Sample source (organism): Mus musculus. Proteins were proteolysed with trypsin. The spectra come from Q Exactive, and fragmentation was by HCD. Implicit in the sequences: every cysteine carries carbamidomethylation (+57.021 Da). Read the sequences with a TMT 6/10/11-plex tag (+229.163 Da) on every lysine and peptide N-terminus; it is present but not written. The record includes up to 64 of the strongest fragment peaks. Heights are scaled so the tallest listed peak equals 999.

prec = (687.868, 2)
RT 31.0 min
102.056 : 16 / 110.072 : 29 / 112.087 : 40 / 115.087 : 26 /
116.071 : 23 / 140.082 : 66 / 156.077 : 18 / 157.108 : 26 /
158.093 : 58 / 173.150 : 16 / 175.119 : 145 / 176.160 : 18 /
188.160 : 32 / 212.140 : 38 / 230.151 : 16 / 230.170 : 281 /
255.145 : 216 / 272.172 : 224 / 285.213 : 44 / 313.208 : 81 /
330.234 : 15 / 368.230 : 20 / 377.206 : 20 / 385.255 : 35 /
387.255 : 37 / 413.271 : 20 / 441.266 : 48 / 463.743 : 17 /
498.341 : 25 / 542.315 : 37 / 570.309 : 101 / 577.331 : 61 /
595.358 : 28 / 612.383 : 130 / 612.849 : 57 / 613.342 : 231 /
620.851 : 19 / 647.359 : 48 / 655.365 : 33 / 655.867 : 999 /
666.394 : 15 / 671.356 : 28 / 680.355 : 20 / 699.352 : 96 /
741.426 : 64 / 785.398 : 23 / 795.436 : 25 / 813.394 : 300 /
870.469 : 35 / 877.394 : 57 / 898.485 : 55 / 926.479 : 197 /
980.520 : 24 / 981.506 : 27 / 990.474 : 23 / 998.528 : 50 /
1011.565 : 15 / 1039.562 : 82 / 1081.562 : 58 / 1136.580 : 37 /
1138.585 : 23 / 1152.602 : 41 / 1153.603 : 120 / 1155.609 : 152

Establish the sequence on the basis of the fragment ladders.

The precursor sits at m/z 687.868 with charge 2+, so the neutral mass is 1373.721 Da.

Beginning at water plus a proton (19.018), read the y ions from the C-terminus:
y1 175.119: +156.101 = R
y2 272.172: +97.053 = P
y3 385.255: +113.083 = L/I
y4 498.341: +113.086 = L/I
y5 612.383: +114.042 = N
y6 741.426: +129.043 = E
y7 870.469: +129.043 = E
y8 998.528: +128.059 = Q
From the last y ion up to MH+: 376.20 = M(+15.99) with the terminal +229.16

Series: b; read from: N-terminus; start: a proton (1.007):
b1 377.206: +376.199 = M(+15.99) with the terminal +229.16
b? 877.394: +500.188 = residues not identified by this step
b? 990.474: +113.080 = L/I
From the final b ion to the whole peptide (MH+ minus water): 366.24 = residues not identified by this step

For the matched peptide, M[Oxidation]QEENIIPR, the calculated mass is 1373.718 Da. The ladders do not distinguish L from I.

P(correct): 99%
Identified fragments: 102.06 immonium E, 112.09 immonium R-NH3, 157.11 y1-H2O, 158.09 y1-NH3, 175.12 y1, 230.17 whole tag, 255.15 y2-NH3, 272.17 y2, 368.23 y3-NH3, 377.21 b1, 385.26 y3, 441.27 b2-CH4SO, 498.34 y4, 570.31 b3-CH4SO, 595.36 y5-NH3, 612.38 y5, 655.87 precursor-CH4SO++, 699.35 b4-CH4SO, 741.43 y6, 813.39 b5-CH4SO, 870.47 y7, 877.39 b5, 926.48 b6-CH4SO, 980.52 y8-H2O, 981.51 y8-NH3, 990.47 b6, 998.53 y8, 1039.56 b7-CH4SO